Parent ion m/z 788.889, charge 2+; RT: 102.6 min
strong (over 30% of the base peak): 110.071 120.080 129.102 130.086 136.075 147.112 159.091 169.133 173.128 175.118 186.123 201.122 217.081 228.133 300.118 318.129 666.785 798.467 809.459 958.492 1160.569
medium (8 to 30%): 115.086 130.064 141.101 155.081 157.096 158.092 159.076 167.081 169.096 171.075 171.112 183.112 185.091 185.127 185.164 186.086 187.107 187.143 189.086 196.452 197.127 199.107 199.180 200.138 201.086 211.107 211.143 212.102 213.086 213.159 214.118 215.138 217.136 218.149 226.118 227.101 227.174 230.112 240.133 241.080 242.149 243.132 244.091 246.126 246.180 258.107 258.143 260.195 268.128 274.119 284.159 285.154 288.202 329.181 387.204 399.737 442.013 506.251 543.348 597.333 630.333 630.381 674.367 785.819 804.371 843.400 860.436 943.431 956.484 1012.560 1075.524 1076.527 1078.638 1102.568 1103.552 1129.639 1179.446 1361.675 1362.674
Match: SETVGFIMDHLEAK - 99%
Chemical formula: C69H109N17O23S | Bond coverage: 9 of 13 | Protein: Medium-chain acyl-CoA ligase ACSF2, mitochondrial (ACSF2, A0A671YHJ5) | Protein positions: 424-437 | Neutral mass: 1575.763 Da
Assigned peaks:
129.102,y1-H2O
147.112,y1
120.080,immonium F
217.081,b2
110.071,immonium H
300.118,b3-H2O
1160.569,y10
130.086,y1-NH3
201.122,y2-NH3
318.129,b3
200.138,y2-H2O
189.086,a2
258.143,internal TVG
1103.552,y9
218.149,y2
843.400,y7
956.484,y8
597.333,y5
240.133,internal TVG-H2O
329.181,y3-H2O

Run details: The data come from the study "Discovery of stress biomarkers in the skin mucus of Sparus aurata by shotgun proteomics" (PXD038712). The analysed material came from Sparus aurata. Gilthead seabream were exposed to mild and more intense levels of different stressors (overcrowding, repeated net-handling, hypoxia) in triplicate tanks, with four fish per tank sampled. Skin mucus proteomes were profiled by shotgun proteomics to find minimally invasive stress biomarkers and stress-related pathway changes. Sample conditions: material: skin mucus; treatment: hypoxia. Proteolysis: trypsin. These spectra were measured on Q Exactive.